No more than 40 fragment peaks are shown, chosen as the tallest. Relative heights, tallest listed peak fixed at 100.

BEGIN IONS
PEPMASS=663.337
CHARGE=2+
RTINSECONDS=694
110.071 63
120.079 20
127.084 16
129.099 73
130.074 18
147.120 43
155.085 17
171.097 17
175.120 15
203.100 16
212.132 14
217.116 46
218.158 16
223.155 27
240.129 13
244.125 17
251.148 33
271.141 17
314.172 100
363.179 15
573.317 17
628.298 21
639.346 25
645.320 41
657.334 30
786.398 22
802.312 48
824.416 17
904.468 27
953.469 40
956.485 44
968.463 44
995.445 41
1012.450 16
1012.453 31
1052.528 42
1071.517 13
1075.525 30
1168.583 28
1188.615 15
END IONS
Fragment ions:
m/z 110.071: immonium H
m/z 995.445: b(9)
m/z 251.148: b(2)
m/z 1075.525: y(10)
m/z 223.155: a(2)
m/z 1188.615: y(11)
Putative IDs:
#1 HLENISDADIAK (0.90)
Chemical formula: C56H92N16O21; Bonds covered: 3 of 11; Neutral mass: 1324.659 Da; Order taken from the database: E3-D9, I10-K12

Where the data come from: Protein cleavage by trypsin.